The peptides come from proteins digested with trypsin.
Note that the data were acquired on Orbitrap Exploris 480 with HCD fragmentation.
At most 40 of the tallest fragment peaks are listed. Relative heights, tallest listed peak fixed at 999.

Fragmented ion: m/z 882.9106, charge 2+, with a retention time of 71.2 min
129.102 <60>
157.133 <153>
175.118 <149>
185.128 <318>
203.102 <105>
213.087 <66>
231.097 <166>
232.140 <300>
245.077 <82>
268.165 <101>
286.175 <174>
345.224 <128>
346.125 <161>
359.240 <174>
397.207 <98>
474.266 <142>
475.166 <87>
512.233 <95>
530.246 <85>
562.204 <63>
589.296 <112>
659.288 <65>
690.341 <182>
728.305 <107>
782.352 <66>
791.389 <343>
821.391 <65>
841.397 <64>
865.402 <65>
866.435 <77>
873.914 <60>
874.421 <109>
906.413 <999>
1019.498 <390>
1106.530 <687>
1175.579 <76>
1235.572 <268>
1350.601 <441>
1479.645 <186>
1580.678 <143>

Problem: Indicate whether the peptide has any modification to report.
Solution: Negative.

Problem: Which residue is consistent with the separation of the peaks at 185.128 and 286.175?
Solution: Observed 101.047, residue mass 101.048, matched to threonine (T).

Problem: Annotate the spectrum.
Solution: 906.413 y8, 1106.530 y10, 1350.601 y12, 1019.498 y9, 791.389 y7, 185.128 b2, 232.140 y2, 1235.572 y11, 1479.645 y13, 690.341 y6, 286.175 b3, 231.097 internal TE, 346.125 internal TED, 157.133 a2, 175.118 y1, 1580.678 y14, 474.266 y4, 345.224 y3, 589.296 y5, 728.305 b7-H2O, 203.102 internal TT, 268.165 b3-H2O, 397.207 b4-H2O, 512.233 b5-H2O, 475.166 internal TEDE, 530.246 b5, 245.077 internal ED, 213.087 internal TE-H2O, 659.288 b6, 841.397 b8-H2O

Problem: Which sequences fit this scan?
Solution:
- LATEDESIDTTDEIGR (99%)

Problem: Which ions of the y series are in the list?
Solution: y1, y2, y3, y4, y5, y6, y7, y8, y9, y10, y11, y12, y13 and y14.